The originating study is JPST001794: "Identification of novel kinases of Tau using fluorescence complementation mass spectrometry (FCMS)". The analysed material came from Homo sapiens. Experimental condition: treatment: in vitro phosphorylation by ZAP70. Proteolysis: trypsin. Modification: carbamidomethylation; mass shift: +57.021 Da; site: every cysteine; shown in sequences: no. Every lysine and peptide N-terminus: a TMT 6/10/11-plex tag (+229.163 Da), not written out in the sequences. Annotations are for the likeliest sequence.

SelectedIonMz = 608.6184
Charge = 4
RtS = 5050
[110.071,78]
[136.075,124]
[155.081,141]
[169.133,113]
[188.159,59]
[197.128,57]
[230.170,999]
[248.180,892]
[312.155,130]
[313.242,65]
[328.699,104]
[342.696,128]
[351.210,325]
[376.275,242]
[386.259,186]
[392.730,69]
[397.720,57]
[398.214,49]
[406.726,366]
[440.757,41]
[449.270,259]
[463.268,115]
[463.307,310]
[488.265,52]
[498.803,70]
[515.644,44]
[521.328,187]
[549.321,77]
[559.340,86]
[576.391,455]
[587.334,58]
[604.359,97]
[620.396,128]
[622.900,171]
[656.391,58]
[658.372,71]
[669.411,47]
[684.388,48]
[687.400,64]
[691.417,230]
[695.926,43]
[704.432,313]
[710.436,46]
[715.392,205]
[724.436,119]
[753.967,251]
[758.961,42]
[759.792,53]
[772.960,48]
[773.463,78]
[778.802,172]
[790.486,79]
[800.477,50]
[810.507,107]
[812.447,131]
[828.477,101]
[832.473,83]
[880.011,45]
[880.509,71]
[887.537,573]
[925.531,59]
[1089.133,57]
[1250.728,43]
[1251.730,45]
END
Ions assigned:
376.275  y1+ +K
463.307  y2+ +S
576.391  y3+ +L
691.417  y4+ +D
790.486  y5+ +V
887.537  y6+ +P
622.900  y7++ +K
704.432  y8++ +Y
753.967  y9++ +V
810.507  y10++ +I
684.388  b6+
812.447  b7+ +Q
925.531  b8+ +I
772.960  b11++ +VYK
773.463  y5-NH3+
695.926  y8-NH3++
656.391  a6+
604.359  precursor-NH3++++
312.155  PVD internal
620.396  VYK internal
669.411  KPVD internal
136.075  imm. Y
230.170  tag ion
Candidates:
1) PGGGSVQIVYKPVDLSK	0.99
Modified residues: only the fixed ones
Share of listed intensity explained: 49%
From protein: Microtubule-associated protein tau (MAPT, P10636)
Taxon: Homo sapiens